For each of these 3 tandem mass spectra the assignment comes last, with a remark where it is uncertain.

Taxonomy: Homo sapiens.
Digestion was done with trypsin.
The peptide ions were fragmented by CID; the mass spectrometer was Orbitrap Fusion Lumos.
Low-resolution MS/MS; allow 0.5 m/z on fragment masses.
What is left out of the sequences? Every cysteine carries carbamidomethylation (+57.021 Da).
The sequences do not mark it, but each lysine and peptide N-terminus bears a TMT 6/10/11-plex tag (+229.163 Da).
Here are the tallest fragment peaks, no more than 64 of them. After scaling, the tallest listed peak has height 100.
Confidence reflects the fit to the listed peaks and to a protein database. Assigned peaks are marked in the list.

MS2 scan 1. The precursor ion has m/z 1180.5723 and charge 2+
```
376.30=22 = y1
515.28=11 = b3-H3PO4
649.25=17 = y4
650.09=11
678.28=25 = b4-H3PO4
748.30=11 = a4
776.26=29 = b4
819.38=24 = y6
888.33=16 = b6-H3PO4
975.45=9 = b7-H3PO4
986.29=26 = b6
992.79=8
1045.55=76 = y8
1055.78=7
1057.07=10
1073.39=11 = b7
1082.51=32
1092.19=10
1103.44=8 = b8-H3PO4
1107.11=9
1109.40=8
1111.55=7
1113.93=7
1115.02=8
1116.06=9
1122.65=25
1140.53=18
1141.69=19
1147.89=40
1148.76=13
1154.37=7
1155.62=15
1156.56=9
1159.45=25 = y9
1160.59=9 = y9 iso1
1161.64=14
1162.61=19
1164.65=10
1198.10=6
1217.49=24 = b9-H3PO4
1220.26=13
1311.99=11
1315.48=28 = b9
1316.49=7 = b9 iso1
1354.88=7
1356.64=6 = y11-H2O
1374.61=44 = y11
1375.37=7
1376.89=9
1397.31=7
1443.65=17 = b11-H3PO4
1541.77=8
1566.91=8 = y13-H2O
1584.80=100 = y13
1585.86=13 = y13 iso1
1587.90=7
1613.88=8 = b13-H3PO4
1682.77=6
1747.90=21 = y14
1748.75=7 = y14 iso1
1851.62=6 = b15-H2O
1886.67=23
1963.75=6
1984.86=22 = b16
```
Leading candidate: SS(+79.97)EYPISQNPEGLSADK
Estimated confidence: tentative
Other possibilities: S(+79.97)SEYPISQNPEGLSADK [tentative]
The fragments leave the site open.
Protein: Breast cancer type 1 susceptibility protein (BRCA1, P38398)
Measured neutral mass: 2359.130 Da

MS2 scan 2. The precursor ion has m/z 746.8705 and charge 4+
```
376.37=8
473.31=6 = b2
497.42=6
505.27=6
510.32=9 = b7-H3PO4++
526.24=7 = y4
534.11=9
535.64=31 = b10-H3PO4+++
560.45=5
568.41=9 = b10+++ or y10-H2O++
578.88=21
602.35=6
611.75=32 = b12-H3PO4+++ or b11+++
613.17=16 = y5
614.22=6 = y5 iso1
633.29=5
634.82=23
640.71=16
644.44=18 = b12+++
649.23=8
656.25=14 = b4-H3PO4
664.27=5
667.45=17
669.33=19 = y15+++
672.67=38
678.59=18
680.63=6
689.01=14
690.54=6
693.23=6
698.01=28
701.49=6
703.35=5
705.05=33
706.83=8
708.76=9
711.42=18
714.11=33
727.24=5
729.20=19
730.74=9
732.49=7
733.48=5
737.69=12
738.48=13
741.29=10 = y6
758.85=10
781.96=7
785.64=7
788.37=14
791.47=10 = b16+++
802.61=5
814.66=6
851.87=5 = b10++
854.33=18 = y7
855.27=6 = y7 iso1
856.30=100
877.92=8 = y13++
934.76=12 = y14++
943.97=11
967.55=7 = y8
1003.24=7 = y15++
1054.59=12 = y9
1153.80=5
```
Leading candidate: ENNS(+79.97)PEHLKDEVSIIQSMGYR
Estimated confidence: firm
Other possibilities: -
Protein: Breast cancer type 1 susceptibility protein (BRCA1, P38398)
Measured neutral mass: 2983.453 Da

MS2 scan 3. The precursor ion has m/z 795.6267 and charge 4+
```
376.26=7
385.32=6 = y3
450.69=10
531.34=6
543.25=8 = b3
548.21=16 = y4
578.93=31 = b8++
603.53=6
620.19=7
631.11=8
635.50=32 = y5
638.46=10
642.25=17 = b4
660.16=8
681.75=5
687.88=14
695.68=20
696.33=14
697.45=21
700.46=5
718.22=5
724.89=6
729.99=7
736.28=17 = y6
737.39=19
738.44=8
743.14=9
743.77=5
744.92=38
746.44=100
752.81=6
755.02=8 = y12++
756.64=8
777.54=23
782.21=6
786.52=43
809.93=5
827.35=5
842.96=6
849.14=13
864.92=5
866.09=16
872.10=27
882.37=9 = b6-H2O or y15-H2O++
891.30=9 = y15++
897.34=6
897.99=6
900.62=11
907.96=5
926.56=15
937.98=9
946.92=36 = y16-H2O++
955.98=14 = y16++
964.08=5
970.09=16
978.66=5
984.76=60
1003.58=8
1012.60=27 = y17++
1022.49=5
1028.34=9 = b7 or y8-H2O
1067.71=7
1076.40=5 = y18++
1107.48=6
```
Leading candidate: VVDVEEQQLEESGPHDLT(+79.97)ETSYLPR
Estimated confidence: tentative
Other possibilities: VVDVEEQQLEES(+79.97)GPHDLTETSYLPR [tentative]; VVDVEEQQLEESGPHDLTETS(+79.97)YLPR [speculative]
The fragments leave the site open.
Protein: Breast cancer type 1 susceptibility protein (BRCA1, P38398)
Measured neutral mass: 3178.478 Da